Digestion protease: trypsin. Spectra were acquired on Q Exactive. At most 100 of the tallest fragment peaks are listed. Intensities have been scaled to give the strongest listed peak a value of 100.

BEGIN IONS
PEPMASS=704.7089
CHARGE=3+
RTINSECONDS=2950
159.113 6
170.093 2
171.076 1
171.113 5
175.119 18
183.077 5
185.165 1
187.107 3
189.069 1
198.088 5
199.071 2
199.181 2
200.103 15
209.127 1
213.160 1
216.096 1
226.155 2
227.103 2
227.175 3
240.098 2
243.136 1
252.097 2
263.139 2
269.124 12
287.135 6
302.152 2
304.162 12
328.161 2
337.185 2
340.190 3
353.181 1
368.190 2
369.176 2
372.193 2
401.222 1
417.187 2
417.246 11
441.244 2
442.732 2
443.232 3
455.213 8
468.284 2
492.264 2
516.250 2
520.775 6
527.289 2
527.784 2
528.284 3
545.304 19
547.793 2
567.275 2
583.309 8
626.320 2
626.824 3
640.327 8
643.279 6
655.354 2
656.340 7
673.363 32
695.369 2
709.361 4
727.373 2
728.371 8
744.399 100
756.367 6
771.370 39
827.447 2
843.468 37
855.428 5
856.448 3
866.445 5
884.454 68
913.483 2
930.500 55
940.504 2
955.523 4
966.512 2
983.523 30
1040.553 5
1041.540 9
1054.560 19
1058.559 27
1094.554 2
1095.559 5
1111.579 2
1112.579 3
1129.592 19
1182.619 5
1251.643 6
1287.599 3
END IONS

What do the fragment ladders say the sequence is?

With m/z 704.7089 and charge 3+, the precursor has a neutral mass of 2111.105 Da.

y ions in order from the C-terminus, measured from water plus a proton (19.018):
y1 175.119: +156.101 = R
y2 304.162: +129.043 = E
y3 417.246: +113.084 = L/I
y4 545.304: +128.058 = Q
y5 673.363: +128.059 = Q
y6 744.399: +71.036 = A
y7 843.468: +99.069 = V
y8 930.500: +87.032 = S
y9 1058.559: +128.059 = Q
y10 1129.592: +71.033 = A
MH+ - last y ion: 982.52 = a gap, left open

b series, reading in from the N-terminus, initial value a proton (1.007):
b2 226.155: +225.148 = a gap that could be K + P
b4 468.284: +242.129 = a gap that could be E + L/I, or K + N
b5 583.309: +115.025 = D
b6 640.327: +57.018 = G
b7 771.370: +131.043 = M
b8 884.454: +113.084 = L/I
b9 983.523: +99.069 = V
b10 1054.560: +71.037 = A
b11 1182.619: +128.059 = Q

What the steps support is [225.148][242.129]DGMLVAQSVAQQLER; they leave the rest open. I and L are not distinguished.

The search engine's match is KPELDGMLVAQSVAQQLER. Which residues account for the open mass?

The gap of 225.148 is KP, calculated 225.148.
The gap of 242.129 is EL, calculated 242.127.
Total: 2111.104 Da calculated, 2111.105 Da from the precursor.

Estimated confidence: 99%
Identified fragments:
159.113: int SV-CO
171.113: int VA
175.119: y_1
185.165: int LV-CO
187.107: int SV
189.069: int GM
198.088: int QS-H2O
200.103: int AQ
209.127: y_3^2
213.160: int LV
216.096: int QS
226.155: b_2
227.103: int PE
243.136: int EL
287.135: y_2-NH3
302.152: int GML
304.162: y_2
328.161: int AQQ
337.185: y_5^2
340.190: int PEL
401.222: int GMLV
417.246: y_3
441.244: int AQQL
442.732: b_8^2
455.213: int PELD
468.284: b_4
492.264: b_9^2
520.775: y_9-H2O^2
527.289: y_4-H2O
527.784: b_10^2
545.304: y_4
583.309: b_5
626.320: b_12-H2O^2
626.824: b_12-H2O^2 M+1
640.327: b_6
643.279: int PELDGM
655.354: y_5-H2O
656.340: y_5-NH3
673.363: y_5
727.373: y_6-NH3
744.399: y_6
771.370: b_7
843.468: y_7
866.445: b_8-H2O
884.454: b_8
930.500: y_8
955.523: a_9
983.523: b_9
1040.553: y_9-H2O
1041.540: y_9-NH3
1054.560: b_10
1058.559: y_9
1111.579: y_10-H2O
1112.579: y_10-NH3
1129.592: y_10
1182.619: b_11
1251.643: b_12-H2O